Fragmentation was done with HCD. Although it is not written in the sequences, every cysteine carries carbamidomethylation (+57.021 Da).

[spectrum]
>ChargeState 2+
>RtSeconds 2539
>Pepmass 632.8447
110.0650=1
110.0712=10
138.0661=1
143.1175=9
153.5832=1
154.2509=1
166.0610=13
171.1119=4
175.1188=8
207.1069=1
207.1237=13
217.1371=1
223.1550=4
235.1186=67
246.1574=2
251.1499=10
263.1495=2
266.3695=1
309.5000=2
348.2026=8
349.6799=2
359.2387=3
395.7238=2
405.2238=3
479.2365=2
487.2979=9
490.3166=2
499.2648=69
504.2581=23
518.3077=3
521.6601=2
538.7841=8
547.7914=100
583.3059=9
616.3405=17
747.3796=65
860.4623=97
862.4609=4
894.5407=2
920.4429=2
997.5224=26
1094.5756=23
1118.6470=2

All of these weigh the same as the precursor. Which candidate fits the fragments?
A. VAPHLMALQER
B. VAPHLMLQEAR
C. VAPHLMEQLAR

C = VAPHLMEQLAR. Matching b and y ions: 12 for A, 13 for B and 15 for C.

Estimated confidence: firm, 99%
Assigned peaks: imm. H = 110.0712, a2 = 143.1175, b2 = 171.1119, y1 = 175.1188, internal PH-CO = 207.1237, internal HL-CO = 223.1550, internal PH = 235.1186, y2 = 246.1574, internal HL = 251.1499, internal PHL = 348.2026, y3 = 359.2387, b4 = 405.2238, y4 = 487.2979, a5 = 490.3166, y8(2+) = 499.2648, b5 = 518.3077, y9-H2O(2+) = 538.7841, y9(2+) = 547.7914, y10(2+) = 583.3059, y5 = 616.3405, y6 = 747.3796, y7 = 860.4623, y8 = 997.5224, y9 = 1094.5756